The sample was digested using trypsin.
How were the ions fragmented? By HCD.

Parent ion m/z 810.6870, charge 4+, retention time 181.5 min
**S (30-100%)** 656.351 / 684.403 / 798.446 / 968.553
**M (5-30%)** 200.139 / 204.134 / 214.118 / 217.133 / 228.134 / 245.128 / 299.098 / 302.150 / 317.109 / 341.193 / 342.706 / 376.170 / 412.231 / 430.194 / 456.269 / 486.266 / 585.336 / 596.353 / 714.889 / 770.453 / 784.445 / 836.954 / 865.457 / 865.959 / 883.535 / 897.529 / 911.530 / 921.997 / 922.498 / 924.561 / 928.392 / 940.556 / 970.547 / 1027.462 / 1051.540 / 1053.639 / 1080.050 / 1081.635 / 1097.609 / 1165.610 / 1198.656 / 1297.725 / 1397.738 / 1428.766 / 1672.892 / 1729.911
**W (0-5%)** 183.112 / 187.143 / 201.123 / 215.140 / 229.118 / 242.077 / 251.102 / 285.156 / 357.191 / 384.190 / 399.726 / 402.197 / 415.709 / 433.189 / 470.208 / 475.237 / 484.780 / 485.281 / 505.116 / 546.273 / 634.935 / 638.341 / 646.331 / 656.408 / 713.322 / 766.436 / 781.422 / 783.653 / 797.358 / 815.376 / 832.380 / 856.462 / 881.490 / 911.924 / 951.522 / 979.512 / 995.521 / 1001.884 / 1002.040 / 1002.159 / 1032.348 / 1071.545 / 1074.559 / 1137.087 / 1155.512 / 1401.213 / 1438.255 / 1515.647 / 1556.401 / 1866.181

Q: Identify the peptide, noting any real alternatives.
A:
1) RITDVVNIGIGGSDLGPFMVTEALKPFAHGK, 0.98

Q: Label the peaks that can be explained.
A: 183.112 is internal-VT-H2O, 187.143 is internal-IT-CO, 200.139 is internal-NI-CO, 201.123 is internal-VT, 204.134 is y2, 214.118 is internal-VN, 215.140 is internal-IT, 217.133 is internal-PF-CO, 228.134 is internal-NI, 229.118 is internal-DL, 245.128 is internal-PF, 285.156 is internal-NIG, 302.150 is internal-GPF, 317.109 is internal-GGSD, 341.193 is y3, 342.706 is b6²⁺, 376.170 is internal-PFM, 399.726 is b7²⁺, 412.231 is y4, 433.189 is internal-GPFM, 456.269 is b8²⁺, 475.237 is internal-PFMV, 484.780 is b9²⁺, 485.281 is b9²⁺ M+1, 486.266 is b4, 585.336 is b5, 656.351 is y6, 656.408 is a6, 684.403 is b6, 714.889 is y13²⁺, 770.453 is a7, 781.422 is b7-NH3, 784.445 is y7, 798.446 is b7, 836.954 is y15²⁺, 865.457 is y16²⁺, 865.959 is y16²⁺ M+1, 883.535 is a8, 897.529 is y8, 911.530 is b8, 921.997 is y17²⁺, 922.498 is y17²⁺ M+1, 940.556 is a9, 951.522 is b9-NH3, 968.553 is b9, 979.512 is y18²⁺, 1051.540 is y20²⁺, 1053.639 is a10, 1071.545 is y21-NH3²⁺, 1080.050 is y21²⁺, 1081.635 is b10, 1097.609 is y10, 1198.656 is y11, 1297.725 is y12, 1397.738 is b14, 1428.766 is y13, 1672.892 is y15, 1729.911 is y16

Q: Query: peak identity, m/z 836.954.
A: What appears at m/z 836.954 is y15²⁺, namely the last 15 residues (PFMVTEALKPFAHGK), charge 2+.

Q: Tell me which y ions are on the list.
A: y2, y3, y4, y6, y7, y8, y10, y11, y12, y13, y15, y16, y17, y18, y20 and y21.